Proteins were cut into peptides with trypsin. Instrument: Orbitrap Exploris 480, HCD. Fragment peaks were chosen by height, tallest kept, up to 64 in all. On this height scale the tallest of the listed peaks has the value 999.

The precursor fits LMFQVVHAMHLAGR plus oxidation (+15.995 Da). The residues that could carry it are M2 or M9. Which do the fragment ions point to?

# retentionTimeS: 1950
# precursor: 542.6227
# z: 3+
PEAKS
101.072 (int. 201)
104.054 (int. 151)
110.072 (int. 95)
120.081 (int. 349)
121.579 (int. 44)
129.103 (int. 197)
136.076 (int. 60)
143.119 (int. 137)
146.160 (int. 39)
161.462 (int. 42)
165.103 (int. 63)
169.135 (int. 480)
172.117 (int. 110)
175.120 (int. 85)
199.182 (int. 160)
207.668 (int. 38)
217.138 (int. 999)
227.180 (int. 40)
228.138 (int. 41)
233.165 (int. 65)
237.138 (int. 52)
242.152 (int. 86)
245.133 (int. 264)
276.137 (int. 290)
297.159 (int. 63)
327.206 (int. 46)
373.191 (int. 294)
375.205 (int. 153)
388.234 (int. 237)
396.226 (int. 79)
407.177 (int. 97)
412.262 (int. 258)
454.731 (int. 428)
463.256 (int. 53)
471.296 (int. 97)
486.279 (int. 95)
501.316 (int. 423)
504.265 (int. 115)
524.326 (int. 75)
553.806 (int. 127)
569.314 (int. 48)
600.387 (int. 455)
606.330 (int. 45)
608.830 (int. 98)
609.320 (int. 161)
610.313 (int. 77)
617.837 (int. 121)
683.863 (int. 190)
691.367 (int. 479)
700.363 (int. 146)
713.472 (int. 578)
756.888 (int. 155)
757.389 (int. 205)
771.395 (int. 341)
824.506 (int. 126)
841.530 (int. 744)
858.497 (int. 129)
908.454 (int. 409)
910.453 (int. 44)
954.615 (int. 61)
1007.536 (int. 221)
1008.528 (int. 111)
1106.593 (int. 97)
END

M9 is the site: LMFQVVHAM[Oxidation]HLAGR. What is seen for y8++ at 454.731, y12++ at 691.367 and y8 at 908.454 fits M9 and does not fit M2.

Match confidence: 98%
Peak identities: y1 +R 175.120; y6 700.363; y7 +A 771.395; y8 +H 908.454; y8++ 454.731; y9 +V 1007.536; y9++ 504.265; y10 +V 1106.593; y10++ 553.806; y11++ +Q 617.837; y12++ +F 691.367; y13++ +M 756.888; b2 +LM 245.133; y11-NH3++ 609.320; a2 217.138; int QV 228.138; int VH 237.138; int LAG 242.152; int FQ 276.137; int QVV 327.206; int FQV 375.205; int MFQ 407.177; immonium Q 101.072; immonium M 104.054; immonium H 110.072; immonium F 120.081; y13++ 13C 757.389
Likely co-fragmented peptide: MIQLVLGGVR (2+, m/z 543.33): b3 373.191; y4 388.234; b4 486.279; y5 501.316; y6 600.387; y7 713.472; y8 841.530; y9 954.615